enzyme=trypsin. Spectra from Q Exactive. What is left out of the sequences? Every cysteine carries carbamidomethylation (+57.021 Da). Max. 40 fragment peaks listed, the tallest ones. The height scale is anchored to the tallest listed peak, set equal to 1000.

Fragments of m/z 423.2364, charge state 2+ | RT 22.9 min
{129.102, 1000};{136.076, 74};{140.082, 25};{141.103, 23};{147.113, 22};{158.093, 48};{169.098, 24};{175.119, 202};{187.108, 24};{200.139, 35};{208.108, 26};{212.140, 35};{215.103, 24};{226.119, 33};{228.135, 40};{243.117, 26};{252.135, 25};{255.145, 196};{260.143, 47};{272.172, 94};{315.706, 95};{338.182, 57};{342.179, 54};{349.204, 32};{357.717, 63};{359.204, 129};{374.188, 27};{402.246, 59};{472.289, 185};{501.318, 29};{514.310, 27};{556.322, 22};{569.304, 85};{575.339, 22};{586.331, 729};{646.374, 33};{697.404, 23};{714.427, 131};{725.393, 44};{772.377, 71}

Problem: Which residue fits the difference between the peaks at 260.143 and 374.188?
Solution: The peaks are 114.045 apart, matching asparagine (N) with residue mass 114.043.

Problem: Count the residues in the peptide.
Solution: A total of 7 residues.

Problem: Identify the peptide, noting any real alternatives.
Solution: MKNLSPR 99%

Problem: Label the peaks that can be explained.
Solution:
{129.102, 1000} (unknown);{136.076, 74} (unknown);{140.082, 25} (unknown);{141.103, 23} (unknown);{147.113, 22} (unknown);{158.093, 48} (y1-17);{169.098, 24} (unknown);{175.119, 202} (y1);{187.108, 24} (unknown);{200.139, 35} (unknown);{208.108, 26} (unknown);{212.140, 35} (unknown);{215.103, 24} (unknown);{226.119, 33} (unknown);{228.135, 40} (y4-17(2+));{243.117, 26} (b2-17);{252.135, 25} (unknown);{255.145, 196} (y2-17);{260.143, 47} (b2);{272.172, 94} (y2);{315.706, 95} (unknown);{338.182, 57} (unknown);{342.179, 54} (y3-17);{349.204, 32} (y6-17(2+));{357.717, 63} (y6(2+));{359.204, 129} (y3);{374.188, 27} (b3);{402.246, 59} (unknown);{472.289, 185} (y4);{501.318, 29} (unknown);{514.310, 27} (unknown);{556.322, 22} (unknown);{569.304, 85} (y5-17);{575.339, 22} (unknown);{586.331, 729} (y5);{646.374, 33} (unknown);{697.404, 23} (y6-17);{714.427, 131} (y6);{725.393, 44} (unknown);{772.377, 71} (unknown)

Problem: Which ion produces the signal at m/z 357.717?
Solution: Peak at m/z 357.717, assigned y6(2+): the last 6 residues (KNLSPR), charge 2+.

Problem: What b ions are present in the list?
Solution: b2 and b3.

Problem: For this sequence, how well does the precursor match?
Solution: The calculated value is m/z 423.2367, and the resulting error is -0.8 ppm.

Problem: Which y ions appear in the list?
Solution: y1, y2, y3, y4, y5 and y6.